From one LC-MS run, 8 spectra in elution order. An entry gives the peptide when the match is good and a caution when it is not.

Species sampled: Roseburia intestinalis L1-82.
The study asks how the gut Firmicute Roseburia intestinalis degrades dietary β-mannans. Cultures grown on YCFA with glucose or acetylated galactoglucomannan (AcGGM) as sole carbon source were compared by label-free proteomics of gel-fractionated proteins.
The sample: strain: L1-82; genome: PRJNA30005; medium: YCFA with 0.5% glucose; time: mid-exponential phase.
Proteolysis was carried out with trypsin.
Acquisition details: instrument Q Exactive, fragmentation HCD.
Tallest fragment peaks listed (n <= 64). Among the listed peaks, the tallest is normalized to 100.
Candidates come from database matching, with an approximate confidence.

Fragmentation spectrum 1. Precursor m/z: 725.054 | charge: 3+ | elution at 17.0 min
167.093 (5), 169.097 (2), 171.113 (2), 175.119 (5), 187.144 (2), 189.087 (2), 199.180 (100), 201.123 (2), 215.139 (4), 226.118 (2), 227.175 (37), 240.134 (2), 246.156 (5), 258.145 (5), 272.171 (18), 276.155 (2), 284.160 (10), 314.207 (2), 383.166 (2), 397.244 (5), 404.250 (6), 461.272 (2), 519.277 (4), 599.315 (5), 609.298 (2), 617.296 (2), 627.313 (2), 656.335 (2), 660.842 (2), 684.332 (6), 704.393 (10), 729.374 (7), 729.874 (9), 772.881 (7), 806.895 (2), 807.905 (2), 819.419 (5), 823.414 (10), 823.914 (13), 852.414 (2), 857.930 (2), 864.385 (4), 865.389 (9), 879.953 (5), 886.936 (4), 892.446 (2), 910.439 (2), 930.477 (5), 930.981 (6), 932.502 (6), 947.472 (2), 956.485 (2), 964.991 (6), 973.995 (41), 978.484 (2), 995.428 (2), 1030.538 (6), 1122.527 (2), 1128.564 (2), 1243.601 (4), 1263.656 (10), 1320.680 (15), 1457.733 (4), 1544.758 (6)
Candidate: IISTITSHGPAYLDK[Carbamidomethyl]DKEK
How sure: 70%
Ion assignments:
167.093 5 none
169.097 2 internal PA
171.113 2 none
175.119 5 none
187.144 2 internal TI-CO
189.087 2 internal ST
199.180 100 a2
201.123 2 internal IS
215.139 4 internal TI
226.118 2 internal GPA
227.175 37 b2
240.134 2 none
246.156 5 none
258.145 5 y2-H2O
272.171 18 none
276.155 2 y2
284.160 10 none
314.207 2 b3
383.166 2 internal TSHG
397.244 5 b4-H2O
404.250 6 y3
461.272 2 none
519.277 4 y4
599.315 5 none
609.298 2 none
617.296 2 none
627.313 2 none
656.335 2 none
660.842 2 y11++
684.332 6 none
704.393 10 y5
729.374 7 y12++
729.874 9 y12++ isotope
772.881 7 y13++
806.895 2 none
807.905 2 none
819.419 5 y6
823.414 10 y14++
823.914 13 y14++ isotope
852.414 2 none
857.930 2 none
864.385 4 none
865.389 9 none
879.953 5 y15++
886.936 4 none
892.446 2 none
910.439 2 none
930.477 5 y16++
930.981 6 y16++ isotope
932.502 6 y7
947.472 2 none
956.485 2 none
964.991 6 y17-H2O++
973.995 41 y17++
978.484 2 none
995.428 2 none
1030.538 6 y18++
1122.527 2 none
1128.564 2 none
1243.601 4 none
1263.656 10 y10
1320.680 15 y11
1457.733 4 y12
1544.758 6 y13

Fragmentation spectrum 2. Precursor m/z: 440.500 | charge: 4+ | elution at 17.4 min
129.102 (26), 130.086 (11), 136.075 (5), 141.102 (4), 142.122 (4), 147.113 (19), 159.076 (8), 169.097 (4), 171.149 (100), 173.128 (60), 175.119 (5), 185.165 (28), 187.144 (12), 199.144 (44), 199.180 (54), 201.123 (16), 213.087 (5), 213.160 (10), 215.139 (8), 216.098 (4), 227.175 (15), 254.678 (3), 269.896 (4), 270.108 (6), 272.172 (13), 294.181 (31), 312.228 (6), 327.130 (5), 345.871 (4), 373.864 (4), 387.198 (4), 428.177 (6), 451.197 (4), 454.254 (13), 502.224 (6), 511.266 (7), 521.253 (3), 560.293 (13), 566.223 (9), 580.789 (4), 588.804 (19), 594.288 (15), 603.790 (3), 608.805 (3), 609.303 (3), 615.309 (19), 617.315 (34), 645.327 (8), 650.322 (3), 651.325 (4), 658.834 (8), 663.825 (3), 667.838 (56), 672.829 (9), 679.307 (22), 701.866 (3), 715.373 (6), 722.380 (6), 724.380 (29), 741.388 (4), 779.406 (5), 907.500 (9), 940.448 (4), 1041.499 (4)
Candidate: VVILTGGPDKK[Carbamidomethyl]GNEFK
How sure: 40%
Close rivals: VVILTGGPDK[Carbamidomethyl]KGNEFK (confidence 35%)
Ion assignments, taking the likeliest candidate:
129.102 26 y1-H2O
130.086 11 y1-NH3
136.075 5 none
141.102 4 none
142.122 4 none
147.113 19 y1
159.076 8 internal TG
169.097 4 none
171.149 100 a2
173.128 60 none
175.119 5 none
185.165 28 internal VI-CO
187.144 12 internal LT-CO
199.144 44 b2
199.180 54 internal IL-CO
201.123 16 none
213.087 5 internal PD
213.160 10 internal VI
215.139 8 internal LT
216.098 4 internal TGG
227.175 15 internal IL
254.678 3 none
269.896 4 none
270.108 6 internal GPD
272.172 13 none
294.181 31 y2
312.228 6 b3
327.130 5 internal GGPD
345.871 4 none
373.864 4 y9+++
387.198 4 none
428.177 6 none
451.197 4 none
454.254 13 y7++
502.224 6 none
511.266 7 none
521.253 3 none
560.293 13 y9++
566.223 9 none
580.789 4 none
588.804 19 y10++
594.288 15 y5
603.790 3 none
608.805 3 y11-NH3++
609.303 3 y11-NH3++ isotope
615.309 19 none
617.315 34 y11++
645.327 8 none
650.322 3 none
651.325 4 none
658.834 8 y12-H2O++
663.825 3 none
667.838 56 y12++
672.829 9 none
679.307 22 none
701.866 3 none
715.373 6 y13-H2O++
722.380 6 none
724.380 29 y13++
741.388 4 none
779.406 5 y6
907.500 9 y7
940.448 4 none
1041.499 4 none

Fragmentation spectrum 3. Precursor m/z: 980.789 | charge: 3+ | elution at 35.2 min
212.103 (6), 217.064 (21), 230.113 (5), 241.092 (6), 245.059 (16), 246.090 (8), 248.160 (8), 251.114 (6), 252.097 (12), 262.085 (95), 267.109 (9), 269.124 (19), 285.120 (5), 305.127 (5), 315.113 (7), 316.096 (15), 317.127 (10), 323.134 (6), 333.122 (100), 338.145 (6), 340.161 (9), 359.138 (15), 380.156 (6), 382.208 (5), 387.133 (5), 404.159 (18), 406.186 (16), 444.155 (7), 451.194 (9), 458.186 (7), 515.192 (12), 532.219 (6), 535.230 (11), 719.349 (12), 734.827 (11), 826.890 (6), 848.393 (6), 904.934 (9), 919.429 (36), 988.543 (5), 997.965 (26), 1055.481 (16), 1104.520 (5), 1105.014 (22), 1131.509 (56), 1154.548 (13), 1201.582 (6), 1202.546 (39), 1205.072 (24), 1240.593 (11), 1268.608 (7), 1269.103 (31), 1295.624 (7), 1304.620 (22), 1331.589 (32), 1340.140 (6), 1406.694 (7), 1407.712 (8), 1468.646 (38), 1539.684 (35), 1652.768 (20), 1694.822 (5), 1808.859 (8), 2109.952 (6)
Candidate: M[Oxidation]NAAGATVVN[Deamidated]GEGVIAHEAPDAEALEAC[Carbamidomethyl]R
How sure: 98%
Calculated monoisotopic mass: 2939.3389 Da | Explained intensity: 84% | Bonds covered: 21 of 28
Ion assignments:
212.103 6 internal GAT-H2O
217.064 21 none
230.113 5 internal GAT
241.092 6 none
245.059 16 b2-NH3
246.090 8 none
248.160 8 none
251.114 6 none
252.097 12 none
262.085 95 b2
267.109 9 internal HE
269.124 19 b3-CH4SO
285.120 5 none
305.127 5 a3
315.113 7 b3-H2O
316.096 15 b3-NH3
317.127 10 none
323.134 6 none
333.122 100 b3
338.145 6 internal AHE
340.161 9 b4-CH4SO
359.138 15 none
380.156 6 none
382.208 5 none
387.133 5 b4-NH3
404.159 18 b4
406.186 16 y3
444.155 7 b5-NH3
451.194 9 none
458.186 7 none
515.192 12 b6-NH3
532.219 6 b6
535.230 11 y4
719.349 12 y6
734.827 11 y13++
826.890 6 y15++
848.393 6 y7
904.934 9 y17++
919.429 36 y8
988.543 5 none
997.965 26 y19++
1055.481 16 y20++
1104.520 5 none
1105.014 22 y21++
1131.509 56 y10
1154.548 13 y22++
1201.582 6 none
1202.546 39 y11
1205.072 24 y23++
1240.593 11 y24++
1268.608 7 none
1269.103 31 y25++
1295.624 7 y26-H2O++
1304.620 22 y26++
1331.589 32 y12
1340.140 6 y27++
1406.694 7 none
1407.712 8 none
1468.646 38 y13
1539.684 35 y14
1652.768 20 y15
1694.822 5 none
1808.859 8 y17
2109.952 6 y20

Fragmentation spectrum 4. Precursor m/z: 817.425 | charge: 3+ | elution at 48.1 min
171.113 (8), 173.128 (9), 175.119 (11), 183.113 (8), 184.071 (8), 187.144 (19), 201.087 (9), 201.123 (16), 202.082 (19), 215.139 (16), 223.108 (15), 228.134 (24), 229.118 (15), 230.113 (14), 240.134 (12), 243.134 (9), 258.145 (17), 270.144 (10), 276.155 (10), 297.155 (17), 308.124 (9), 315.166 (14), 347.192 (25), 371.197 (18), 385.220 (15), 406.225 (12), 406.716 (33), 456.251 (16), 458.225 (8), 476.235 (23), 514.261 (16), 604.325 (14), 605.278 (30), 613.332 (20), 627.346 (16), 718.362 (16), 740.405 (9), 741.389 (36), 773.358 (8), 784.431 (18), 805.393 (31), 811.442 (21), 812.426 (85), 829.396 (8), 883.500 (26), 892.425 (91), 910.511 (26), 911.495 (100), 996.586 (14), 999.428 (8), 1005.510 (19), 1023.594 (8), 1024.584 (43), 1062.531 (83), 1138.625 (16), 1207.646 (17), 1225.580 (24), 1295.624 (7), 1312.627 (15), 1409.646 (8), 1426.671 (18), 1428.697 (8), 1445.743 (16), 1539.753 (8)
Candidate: RIDQ[Deamidated]INAVLNSYGISSIEEAEK
How sure: 98%
Calculated monoisotopic mass: 2449.2336 Da | Explained intensity: 83% | Bonds covered: 18 of 21
Ion assignments:
171.113 8 internal AV
173.128 9 internal IS-CO
175.119 11 none
183.113 8 internal IS-H2O
184.071 8 internal NS-H2O
187.144 19 none
201.087 9 internal EA
201.123 16 internal IS
202.082 19 internal NS
215.139 16 internal Q[Deamidated]I-CO
223.108 15 none
228.134 24 internal IN
229.118 15 internal ID
230.113 14 none
240.134 12 none
243.134 9 internal Q[Deamidated]I
258.145 17 y2-H2O
270.144 10 none
276.155 10 y2
297.155 17 internal LNS-H2O
308.124 9 internal SYG
315.166 14 internal LNS
347.192 25 y3
371.197 18 b6++
385.220 15 b3
406.225 12 none
406.716 33 b7++
456.251 16 b8++
458.225 8 y4-H2O
476.235 23 y4
514.261 16 b4
604.325 14 b11-H2O++
605.278 30 y5
613.332 20 b11++
627.346 16 b5
718.362 16 y6
740.405 9 none
741.389 36 b6
773.358 8 none
784.431 18 a7
805.393 31 y7
811.442 21 none
812.426 85 b7
829.396 8 none
883.500 26 a8
892.425 91 y8
910.511 26 none
911.495 100 b8
996.586 14 a9
999.428 8 none
1005.510 19 y9
1023.594 8 none
1024.584 43 b9
1062.531 83 y10
1138.625 16 b10
1207.646 17 b11-H2O
1225.580 24 none
1295.624 7 none
1312.627 15 y12
1409.646 8 y13-NH3
1426.671 18 y13
1428.697 8 none
1445.743 16 b13
1539.753 8 y14

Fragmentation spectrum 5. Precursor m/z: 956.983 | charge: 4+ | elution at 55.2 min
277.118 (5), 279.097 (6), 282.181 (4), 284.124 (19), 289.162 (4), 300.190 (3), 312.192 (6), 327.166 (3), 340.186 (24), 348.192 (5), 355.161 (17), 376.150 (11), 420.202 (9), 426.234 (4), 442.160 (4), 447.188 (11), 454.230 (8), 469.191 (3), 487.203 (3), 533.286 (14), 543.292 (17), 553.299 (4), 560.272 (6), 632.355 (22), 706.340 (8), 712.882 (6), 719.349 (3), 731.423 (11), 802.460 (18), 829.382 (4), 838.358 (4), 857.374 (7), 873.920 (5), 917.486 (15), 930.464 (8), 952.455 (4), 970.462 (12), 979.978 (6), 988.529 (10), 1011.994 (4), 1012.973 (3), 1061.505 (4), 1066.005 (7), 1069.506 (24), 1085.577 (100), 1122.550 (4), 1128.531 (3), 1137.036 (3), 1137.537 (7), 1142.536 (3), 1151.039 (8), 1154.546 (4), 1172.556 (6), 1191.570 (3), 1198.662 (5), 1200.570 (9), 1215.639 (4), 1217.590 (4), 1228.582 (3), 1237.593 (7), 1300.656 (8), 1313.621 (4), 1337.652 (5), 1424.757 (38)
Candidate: AYLEENHITTKPYDAIYDYVPEIPADAVVLMNR as its M+1 isotope
How sure: 99%
Calculated monoisotopic mass: 3822.8815 Da | Explained intensity: 82% | Bonds covered: 21 of 32
Ion assignments:
277.118 5 none
279.097 6 internal YD
282.181 4 internal IPA
284.124 19 internal PAD
289.162 4 y2
300.190 3 none
312.192 6 none
327.166 3 none
340.186 24 internal PEI
348.192 5 b3
355.161 17 internal PADA
376.150 11 internal PYD
420.202 9 y3
426.234 4 none
442.160 4 internal YDY
447.188 11 internal PYDA
454.230 8 internal PADAV
469.191 3 none
487.203 3 none
533.286 14 y4
543.292 17 y10++
553.299 4 internal PADAVV
560.272 6 internal PYDAI
632.355 22 y5
706.340 8 none
712.882 6 y13++
719.349 3 none
731.423 11 y6
802.460 18 y7
829.382 4 a7
838.358 4 none
857.374 7 b7
873.920 5 b15++
917.486 15 y8
930.464 8 b16++
952.455 4 none
970.462 12 b8
979.978 6 none
988.529 10 y9
1011.994 4 b17++
1012.973 3 none
1061.505 4 none
1066.005 7 none
1069.506 24 b18++
1085.577 100 y10
1122.550 4 none
1128.531 3 none
1137.036 3 none
1137.537 7 none
1142.536 3 b19-NH3++
1151.039 8 b19++
1154.546 4 b10-H2O
1172.556 6 b10
1191.570 3 b20-H2O++
1198.662 5 y11
1200.570 9 b20++
1215.639 4 none
1217.590 4 none
1228.582 3 none
1237.593 7 none
1300.656 8 b11
1313.621 4 b22++
1337.652 5 none
1424.757 38 y13

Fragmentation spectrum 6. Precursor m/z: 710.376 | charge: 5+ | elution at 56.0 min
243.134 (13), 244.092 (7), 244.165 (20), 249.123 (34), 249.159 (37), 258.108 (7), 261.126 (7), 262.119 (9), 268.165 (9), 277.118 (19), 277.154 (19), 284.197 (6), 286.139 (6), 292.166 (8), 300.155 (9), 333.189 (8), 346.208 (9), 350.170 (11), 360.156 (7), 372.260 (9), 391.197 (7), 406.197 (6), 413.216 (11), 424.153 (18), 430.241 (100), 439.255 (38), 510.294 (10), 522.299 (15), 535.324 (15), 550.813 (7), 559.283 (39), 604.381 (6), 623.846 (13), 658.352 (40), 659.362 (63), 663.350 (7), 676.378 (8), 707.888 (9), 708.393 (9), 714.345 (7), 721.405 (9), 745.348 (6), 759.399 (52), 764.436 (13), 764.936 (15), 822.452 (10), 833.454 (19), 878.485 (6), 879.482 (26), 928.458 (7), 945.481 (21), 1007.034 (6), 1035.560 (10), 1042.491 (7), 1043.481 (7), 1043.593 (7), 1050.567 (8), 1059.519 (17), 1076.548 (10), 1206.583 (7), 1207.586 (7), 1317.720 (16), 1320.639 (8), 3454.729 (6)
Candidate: IKYAKPDFSPVAPLLDAGELTNFNWTVEPGTR as its M+1 isotope
How sure: 98%
Calculated monoisotopic mass: 3545.8195 Da | Explained intensity: 62% | Bonds covered: 17 of 31
Ion assignments:
243.134 13 internal EL
244.092 7 internal DAG
244.165 20 none
249.123 34 none
249.159 37 none
258.108 7 internal AGE
261.126 7 none
262.119 9 internal NF
268.165 9 internal PVA
277.118 19 none
277.154 19 none
284.197 6 none
286.139 6 none
292.166 8 internal KY
300.155 9 internal LDA
333.189 8 y3
346.208 9 none
350.170 11 none
360.156 7 internal PDF
372.260 9 none
391.197 7 none
406.197 6 none
413.216 11 y4-NH3
424.153 18 none
430.241 100 y4
439.255 38 internal PLLD
510.294 10 internal PLLDA
522.299 15 none
535.324 15 none
550.813 7 none
559.283 39 y5
604.381 6 b5
623.846 13 b11++
658.352 40 y6
659.362 63 b12++
663.350 7 none
676.378 8 none
707.888 9 b13++
708.393 9 b13++ isotope
714.345 7 none
721.405 9 none
745.348 6 none
759.399 52 y7
764.436 13 b14++
764.936 15 b14++ isotope
822.452 10 none
833.454 19 none
878.485 6 b16++
879.482 26 none
928.458 7 y8-NH3
945.481 21 y8
1007.034 6 b19++
1035.560 10 none
1042.491 7 y9-NH3
1043.481 7 none
1043.593 7 none
1050.567 8 b9
1059.519 17 y9
1076.548 10 none
1206.583 7 y10
1207.586 7 y10 isotope
1317.720 16 b12
1320.639 8 y11
3454.729 6 none

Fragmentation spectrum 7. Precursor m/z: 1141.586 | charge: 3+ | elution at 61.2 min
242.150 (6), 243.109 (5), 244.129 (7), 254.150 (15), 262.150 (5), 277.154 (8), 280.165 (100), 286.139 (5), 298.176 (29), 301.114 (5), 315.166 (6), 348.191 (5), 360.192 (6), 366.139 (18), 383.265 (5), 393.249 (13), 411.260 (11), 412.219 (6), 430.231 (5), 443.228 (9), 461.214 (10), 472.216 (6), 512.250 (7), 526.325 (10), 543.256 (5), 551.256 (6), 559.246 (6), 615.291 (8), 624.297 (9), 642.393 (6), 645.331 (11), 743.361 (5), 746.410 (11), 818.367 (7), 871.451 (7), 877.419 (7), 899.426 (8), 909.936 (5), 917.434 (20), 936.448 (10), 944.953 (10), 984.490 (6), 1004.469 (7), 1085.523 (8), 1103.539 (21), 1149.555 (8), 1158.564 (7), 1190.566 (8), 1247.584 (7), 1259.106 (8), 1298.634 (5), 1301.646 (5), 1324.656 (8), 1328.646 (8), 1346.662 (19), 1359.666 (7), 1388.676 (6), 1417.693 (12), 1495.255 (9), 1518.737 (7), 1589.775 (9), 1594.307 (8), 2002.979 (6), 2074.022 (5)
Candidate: TGNSGDKGTVSVSGVATANNALAGGGAFAISYPVTLP as its M+1 isotope
How sure: 55%
Close rivals: TGNSGDKGTVSVSGVATANN[Deamidated]ALAGGGAFAISYPVTLP (confidence 20%); TGNSGDKGTVSVSGVATAN[Deamidated]NALAGGGAFAISYPVTLP (confidence 10%)
Ion assignments, taking the likeliest candidate:
242.150 6 internal LAG
243.109 5 internal AGGG
244.129 7 internal VSG
254.150 15 none
262.150 5 none
277.154 8 none
280.165 100 internal PVT-H2O
286.139 5 none
298.176 29 internal PVT
301.114 5 none
315.166 6 internal SGVA
348.191 5 none
360.192 6 internal YPV
366.139 18 none
383.265 5 none
393.249 13 none
411.260 11 y4-H2O
412.219 6 none
430.231 5 none
443.228 9 none
461.214 10 none
472.216 6 none
512.250 7 none
526.325 10 y5
543.256 5 none
551.256 6 none
559.246 6 none
615.291 8 b14-H2O++
624.297 9 b14++
642.393 6 none
645.331 11 none
743.361 5 none
746.410 11 none
818.367 7 b9
871.451 7 none
877.419 7 none
899.426 8 b10-H2O
909.936 5 none
917.434 20 b10
936.448 10 b21-NH3++
944.953 10 b21++
984.490 6 none
1004.469 7 b11
1085.523 8 b12-H2O
1103.539 21 b12
1149.555 8 b27-NH3++
1158.564 7 none
1190.566 8 b13
1247.584 7 b14
1259.106 8 none
1298.634 5 none
1301.646 5 none
1324.656 8 none
1328.646 8 b15-H2O
1346.662 19 b15
1359.666 7 none
1388.676 6 none
1417.693 12 b16
1495.255 9 none
1518.737 7 b17
1589.775 9 b18
1594.307 8 none
2002.979 6 none
2074.022 5 none

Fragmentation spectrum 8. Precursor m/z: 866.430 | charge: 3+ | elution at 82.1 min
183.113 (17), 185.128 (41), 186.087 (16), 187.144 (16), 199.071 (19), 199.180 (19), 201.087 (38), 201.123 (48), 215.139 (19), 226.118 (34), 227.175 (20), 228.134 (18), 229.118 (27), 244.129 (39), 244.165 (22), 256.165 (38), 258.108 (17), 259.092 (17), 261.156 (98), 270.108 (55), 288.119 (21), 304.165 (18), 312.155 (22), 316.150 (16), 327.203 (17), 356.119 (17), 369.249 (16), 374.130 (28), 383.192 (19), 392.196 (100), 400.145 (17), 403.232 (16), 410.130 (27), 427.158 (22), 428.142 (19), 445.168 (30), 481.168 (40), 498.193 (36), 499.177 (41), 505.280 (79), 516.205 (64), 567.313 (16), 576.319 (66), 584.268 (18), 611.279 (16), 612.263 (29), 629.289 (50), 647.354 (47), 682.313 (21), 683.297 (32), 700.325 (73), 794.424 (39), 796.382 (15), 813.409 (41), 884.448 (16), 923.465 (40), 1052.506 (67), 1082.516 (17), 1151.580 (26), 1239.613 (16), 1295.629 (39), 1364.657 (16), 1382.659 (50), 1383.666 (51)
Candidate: SGNDAAIAIAESISGSVEEFAALMNK as its M+2 isotope
How sure: 99%
Calculated monoisotopic mass: 2594.2534 Da | Explained intensity: 82% | Bonds covered: 18 of 25
Ion assignments:
183.113 17 internal SI-H2O
185.128 41 internal AI
186.087 16 none
187.144 16 none
199.071 19 none
199.180 19 none
201.087 38 internal AE
201.123 48 internal SI
215.139 19 none
226.118 34 none
227.175 20 none
228.134 18 none
229.118 27 internal VE
244.129 39 y2-NH3
244.165 22 none
256.165 38 internal AAI
258.108 17 internal DAA
259.092 17 internal EE
261.156 98 y2
270.108 55 internal AES-H2O
288.119 21 internal AES
304.165 18 none
312.155 22 none
316.150 16 internal SVE
327.203 17 internal AAIA
356.119 17 b4-H2O
369.249 16 internal AIAI
374.130 28 b4
383.192 19 none
392.196 100 y3
400.145 17 none
403.232 16 internal FAAL
410.130 27 none
427.158 22 b5-H2O
428.142 19 b5-NH3
445.168 30 b5
481.168 40 none
498.193 36 b6-H2O
499.177 41 b6-NH3
505.280 79 y4
516.205 64 b6
567.313 16 none
576.319 66 y5
584.268 18 none
611.279 16 b7-H2O
612.263 29 b7-NH3
629.289 50 b7
647.354 47 y6
682.313 21 b8-H2O
683.297 32 b8-NH3
700.325 73 b8
794.424 39 y7
796.382 15 b9-NH3
813.409 41 b9
884.448 16 b10
923.465 40 y8
1052.506 67 y9
1082.516 17 b12-H2O
1151.580 26 y10
1239.613 16 none
1295.629 39 y12
1364.657 16 y13-H2O
1382.659 50 y13
1383.666 51 y13 isotope